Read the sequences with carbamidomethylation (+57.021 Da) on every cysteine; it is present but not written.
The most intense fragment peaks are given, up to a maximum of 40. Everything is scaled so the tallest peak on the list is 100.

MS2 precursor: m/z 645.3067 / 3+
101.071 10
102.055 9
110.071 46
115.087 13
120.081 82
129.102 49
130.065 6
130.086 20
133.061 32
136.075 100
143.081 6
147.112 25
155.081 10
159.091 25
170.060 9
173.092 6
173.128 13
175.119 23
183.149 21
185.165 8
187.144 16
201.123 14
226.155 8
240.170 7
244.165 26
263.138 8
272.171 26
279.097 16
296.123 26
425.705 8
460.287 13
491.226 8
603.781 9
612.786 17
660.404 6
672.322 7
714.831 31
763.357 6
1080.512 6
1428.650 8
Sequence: KPDVSHGEMVSGFGPIYN
Match confidence: 0.99
PTMs: none
Error: -3.0 ppm
Backbone bonds with an ion: 9 of 17
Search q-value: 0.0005
Protein match: C4b-binding protein alpha chain (C4BPA, P04003)
Residues: 241-258
Labelled peaks: 136.075 imm Y | 120.081 imm F | 110.071 imm H | 133.061 y1 | 714.831 b14++ | 296.123 y2 | 612.786 b12++ | 279.097 y2-NH3 | 155.081 int. GP | 102.055 imm E | 603.781 b12-H2O++ | 425.705 b8++ | 491.226 b9++ | 1428.650 b14 | 226.155 b2 | 763.357 b15++ | 1080.512 b10

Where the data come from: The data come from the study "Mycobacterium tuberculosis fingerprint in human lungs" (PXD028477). Species listed for the study: Homo sapiens and Mycobacterium tuberculosis H37Rv. The sample: material: exhaled breath condensate; extract: total protein, trypsin digest. The protease used was trypsin. Spectra were acquired on Q Exactive HF-X.